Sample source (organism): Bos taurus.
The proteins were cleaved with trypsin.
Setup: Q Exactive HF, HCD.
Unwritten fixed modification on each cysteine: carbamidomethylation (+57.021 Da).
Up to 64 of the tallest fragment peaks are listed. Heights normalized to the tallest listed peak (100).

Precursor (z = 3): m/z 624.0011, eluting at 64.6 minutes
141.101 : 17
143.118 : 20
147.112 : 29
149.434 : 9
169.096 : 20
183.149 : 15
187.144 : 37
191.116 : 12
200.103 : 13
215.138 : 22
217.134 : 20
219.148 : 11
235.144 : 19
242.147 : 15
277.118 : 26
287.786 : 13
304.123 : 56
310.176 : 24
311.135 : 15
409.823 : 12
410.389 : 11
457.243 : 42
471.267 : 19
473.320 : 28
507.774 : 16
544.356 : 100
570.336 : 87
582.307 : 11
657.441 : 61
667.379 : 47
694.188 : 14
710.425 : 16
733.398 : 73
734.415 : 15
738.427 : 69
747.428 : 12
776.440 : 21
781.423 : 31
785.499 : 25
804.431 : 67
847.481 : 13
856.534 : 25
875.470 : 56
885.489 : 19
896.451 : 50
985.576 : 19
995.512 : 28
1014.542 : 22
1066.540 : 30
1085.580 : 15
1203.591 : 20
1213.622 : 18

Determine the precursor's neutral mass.
Evaluating 3 × (m/z − 1.00728) gives 1868.981 Da.

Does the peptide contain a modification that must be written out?
No modifications to list.

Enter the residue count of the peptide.
The peptide has 17 residues.

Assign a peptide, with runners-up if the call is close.
RSLGVGYAAVDNPIFYK
Certainty: secure

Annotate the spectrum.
{"y1 +K": 147.112, "y2 +Y": 310.176, "y3 +F": 457.243, "y5 +PI": 667.379, "y6 +N": 781.423, "y7 +D": 896.451, "y8 +V": 995.512, "y9 +A": 1066.540, "b6": 570.336, "b7 +Y": 733.398, "b8 +A": 804.431, "b9 +A": 875.470, "b12 +VDN": 1203.591, "a8": 776.440, "a9": 847.481, "internal AAV": 242.147}

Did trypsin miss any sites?
Missed cleavages: 1; C-terminal to R1.

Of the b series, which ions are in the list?
b6, b7, b8, b9 and b12.

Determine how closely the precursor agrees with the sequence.
The error is +1.6 ppm relative to the theoretical m/z of 624.0001.

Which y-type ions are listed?
y1, y2, y3, y5, y6, y7, y8 and y9.